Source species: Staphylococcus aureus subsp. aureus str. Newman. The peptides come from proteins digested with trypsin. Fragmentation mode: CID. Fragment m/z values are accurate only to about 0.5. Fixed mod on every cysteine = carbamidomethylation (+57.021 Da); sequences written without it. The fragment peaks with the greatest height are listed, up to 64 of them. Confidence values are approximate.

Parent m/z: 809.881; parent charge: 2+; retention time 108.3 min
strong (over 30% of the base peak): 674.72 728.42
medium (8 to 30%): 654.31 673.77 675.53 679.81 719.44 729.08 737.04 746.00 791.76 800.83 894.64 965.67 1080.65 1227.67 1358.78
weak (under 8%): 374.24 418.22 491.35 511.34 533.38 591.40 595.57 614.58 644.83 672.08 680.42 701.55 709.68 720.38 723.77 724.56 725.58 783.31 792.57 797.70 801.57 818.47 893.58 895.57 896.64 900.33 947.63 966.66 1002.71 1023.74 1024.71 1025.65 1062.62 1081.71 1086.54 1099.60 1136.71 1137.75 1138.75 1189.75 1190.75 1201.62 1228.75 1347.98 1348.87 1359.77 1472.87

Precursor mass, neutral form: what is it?
With 1.00728 as the proton mass, (m/z − 1.00728) × 2 = 1617.747 Da.

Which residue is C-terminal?
Lysine, K.

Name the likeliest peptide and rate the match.
#1 YPMFDFVSVDRDK, confident, 99%

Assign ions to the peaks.
y_3	418.22
y_4	533.38
y_6	719.44
y_7	818.47
y_8	965.67
y_9	1080.65
y_10	1227.67
y_11	1358.78
y_12²⁺	728.42
b_5	654.31
b_7	900.33
b_9	1086.54
b_10	1201.62
b_12²⁺	737.04
y_8-H2O	947.63
y_9-H2O	1062.62
b_3-H2O	374.24
b_6-H2O	783.31
a_4	511.34
y_11²⁺ or b_11²⁺	679.81
p-H2O²⁺	800.83
y_6 M+1	720.38
y_8 M+1	966.66
y_9 M+1	1081.71
y_10 M+1	1228.75
y_11 M+1	1359.77

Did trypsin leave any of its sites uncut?
Cleavage was missed after R11, for a total of 1.